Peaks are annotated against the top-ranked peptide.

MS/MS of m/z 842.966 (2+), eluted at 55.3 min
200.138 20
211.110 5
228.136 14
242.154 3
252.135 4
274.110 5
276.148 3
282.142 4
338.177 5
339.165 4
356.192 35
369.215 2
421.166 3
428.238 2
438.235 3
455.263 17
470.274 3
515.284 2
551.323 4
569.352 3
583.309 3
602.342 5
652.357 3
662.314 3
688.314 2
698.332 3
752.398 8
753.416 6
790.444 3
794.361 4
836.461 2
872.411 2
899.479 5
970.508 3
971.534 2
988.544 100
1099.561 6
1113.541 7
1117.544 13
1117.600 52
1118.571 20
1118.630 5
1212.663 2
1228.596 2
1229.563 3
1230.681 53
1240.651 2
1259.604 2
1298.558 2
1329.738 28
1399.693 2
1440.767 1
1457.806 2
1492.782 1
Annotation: {"y7+": 790.44, "y9+ +PT": 988.54, "y10+ +E": 1117.60, "y11+ +I": 1230.68, "y12+ +V": 1329.74, "y13+ +Q": 1457.81, "b2+ +NL": 228.14, "b3+ +Q": 356.19, "b4+ +V": 455.26, "y9-NH3+": 971.53, "y10-H2O+": 1099.56, "y11-H2O+": 1212.66, "y13-NH3+": 1440.77, "b2-NH3+": 211.11, "b3-H2O+": 338.18, "b3-NH3+": 339.17, "b4-NH3+": 438.24, "b5-NH3+": 551.32, "b14-H2O+": 1492.78, "a2+": 200.14}
Potential peptides:
1) NLQVIEPTTSTLNVR (90%)
Mods: none
Intensity explained: 71%
Bonds covered: 6 of 14
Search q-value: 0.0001
Source protein: Collagen alpha-1(XII) chain (GSONMT00009860001, A0A060X6I8)
Measured neutral mass: 1683.917 Da
Order not shown by the fragments: N1-L2, P7-T8, T9-R15

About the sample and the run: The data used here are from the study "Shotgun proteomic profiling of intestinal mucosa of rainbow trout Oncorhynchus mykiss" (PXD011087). Organism: Oncorhynchus mykiss. Experimental condition: material: posterior intestinal mucosa; treatment: mock exposure (sterile tryptic soya broth); time: 3 days post exposure; extract: FASP tryptic digest. Protein cleavage by trypsin. The mass spectrometer was TripleTOF 5600.